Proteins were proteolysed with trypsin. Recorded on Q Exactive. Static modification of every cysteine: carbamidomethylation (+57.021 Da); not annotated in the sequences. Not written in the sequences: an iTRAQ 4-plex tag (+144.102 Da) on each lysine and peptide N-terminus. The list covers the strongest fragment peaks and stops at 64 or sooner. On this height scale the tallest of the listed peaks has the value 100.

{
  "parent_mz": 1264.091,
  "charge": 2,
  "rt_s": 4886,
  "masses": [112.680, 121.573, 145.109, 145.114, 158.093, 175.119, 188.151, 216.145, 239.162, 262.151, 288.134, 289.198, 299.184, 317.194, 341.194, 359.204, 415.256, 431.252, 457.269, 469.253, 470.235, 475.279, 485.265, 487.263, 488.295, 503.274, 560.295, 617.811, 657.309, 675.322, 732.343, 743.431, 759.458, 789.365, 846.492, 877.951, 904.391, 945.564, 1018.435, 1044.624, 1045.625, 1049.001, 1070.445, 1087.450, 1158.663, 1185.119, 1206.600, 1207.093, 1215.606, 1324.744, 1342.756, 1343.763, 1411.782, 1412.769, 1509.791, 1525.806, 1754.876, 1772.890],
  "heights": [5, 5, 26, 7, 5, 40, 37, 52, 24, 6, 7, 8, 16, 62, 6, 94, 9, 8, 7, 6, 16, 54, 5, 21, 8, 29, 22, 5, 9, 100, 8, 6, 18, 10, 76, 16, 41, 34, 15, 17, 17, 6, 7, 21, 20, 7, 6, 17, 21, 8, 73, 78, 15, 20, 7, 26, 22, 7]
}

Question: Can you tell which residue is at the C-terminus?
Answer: Arginine, written R.

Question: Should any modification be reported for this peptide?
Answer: Yes, it carries phosphorylation on S10.

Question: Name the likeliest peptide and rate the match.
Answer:
1. ATWGDGGDNS[Phospho]PSNVVSKQPSR, 98%

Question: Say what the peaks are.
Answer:
145.109 intact tag
158.093 y1-NH3
175.119 y1
188.151 a1
216.145 b1
262.151 y2
288.134 internal-TW
289.198 a2
299.184 b2-H2O
317.194 b2
341.194 y3-H2O
359.204 y3
469.253 y4-H2O
470.235 y4-NH3
475.279 a3
485.265 b3-H2O
487.263 y4
488.295 internal-SKQ
503.274 b3
560.295 b4
657.309 b5-H2O
675.322 b5
732.343 b6
759.458 y5
789.365 b7
846.492 y6
877.951 y16-H3PO4(2+)
904.391 b8
945.564 y7
1018.435 b9
1044.624 y8
1045.625 y8 isotope
1087.450 b10-H3PO4
1158.663 y9
1324.744 y11-H2O
1342.756 y11
1343.763 y11 isotope
1411.782 y12-H3PO4
1754.876 y16-H3PO4

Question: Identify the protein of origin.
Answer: Synaptosomal-associated protein 23 (Snap23, O09044), residues 101 to 121.

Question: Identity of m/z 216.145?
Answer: For m/z 216.145, the assignment is b1: the first residue (A), charge 1+.